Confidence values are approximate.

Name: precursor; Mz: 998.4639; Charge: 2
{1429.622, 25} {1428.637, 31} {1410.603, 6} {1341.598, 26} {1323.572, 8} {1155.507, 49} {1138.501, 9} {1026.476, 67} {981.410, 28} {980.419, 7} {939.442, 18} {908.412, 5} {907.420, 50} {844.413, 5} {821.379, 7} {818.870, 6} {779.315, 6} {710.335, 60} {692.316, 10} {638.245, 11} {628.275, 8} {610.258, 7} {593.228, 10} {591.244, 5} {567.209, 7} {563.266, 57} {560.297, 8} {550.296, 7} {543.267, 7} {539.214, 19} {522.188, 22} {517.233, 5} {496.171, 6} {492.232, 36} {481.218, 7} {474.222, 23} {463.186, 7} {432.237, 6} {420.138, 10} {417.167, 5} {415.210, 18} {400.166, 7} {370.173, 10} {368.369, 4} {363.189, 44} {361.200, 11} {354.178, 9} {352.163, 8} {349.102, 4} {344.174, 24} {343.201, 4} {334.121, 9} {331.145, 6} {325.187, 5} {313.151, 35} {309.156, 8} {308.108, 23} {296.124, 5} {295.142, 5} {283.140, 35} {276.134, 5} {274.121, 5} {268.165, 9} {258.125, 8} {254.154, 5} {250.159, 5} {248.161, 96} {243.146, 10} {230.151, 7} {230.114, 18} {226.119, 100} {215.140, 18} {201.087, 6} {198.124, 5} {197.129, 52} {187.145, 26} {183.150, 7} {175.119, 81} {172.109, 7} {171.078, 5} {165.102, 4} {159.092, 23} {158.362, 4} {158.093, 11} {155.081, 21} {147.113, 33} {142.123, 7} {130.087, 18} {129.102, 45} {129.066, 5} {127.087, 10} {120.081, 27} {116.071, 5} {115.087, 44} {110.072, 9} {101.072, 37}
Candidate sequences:
* LTAGPQSWESTQFAEDTK (confidence 0.99)
PTMs: none
Explained intensity: 66%
Backbone bonds with an ion: 13 of 17
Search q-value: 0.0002
Observed mass: 1994.913 Da
Peak labels:
mz,ion
101.072,imm(Q)
120.081,imm(F)
127.087,int. GP-CO
129.066,int. AG
129.102,y1-H2O+
130.087,y1-NH3+
147.113,y1+
155.081,int. GP
159.092,imm(W)
187.145,a2+
197.129,b2-H2O+
198.124,int. PQ-CO
201.087,int. AE
215.140,b2+
226.119,int. PQ
230.114,int. TQ
230.151,y2-H2O+
248.161,y2+
268.165,b3-H2O+
274.121,int. SW
276.134,int. QF
283.140,int. GPQ
295.142,int. PQS-H2O
313.151,int. PQS
325.187,b4-H2O+
343.201,b4+
354.178,int. AGPQ
363.189,y3+
370.173,int. GPQS
463.186,int. FAED
474.222,y4-H2O+
492.232,y4+
550.296,b6-H2O+
563.266,y5+
628.275,int. PQSWE
692.316,y6-H2O+
710.335,y6+
818.870,y14-NH3++
821.379,y7-NH3+
939.442,y8+
1026.476,y9+
1138.501,y10-NH3+
1155.507,y10+
1323.572,y11-H2O+
1341.598,y11+
1410.603,y12-H2O+
1428.637,y12+

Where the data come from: The origin of the sample is Neurospora crassa. Conditions of this sample: strain: FGSC 2489; genotype: wild type; medium: Vogel's salts, pre-grown on 2% sucrose; treatment: D-galacturonic acid + L-rhamnose; dose: 1 mM each; time: 2 minute. Proteolysis was carried out with trypsin. The spectra were recorded on Q Exactive.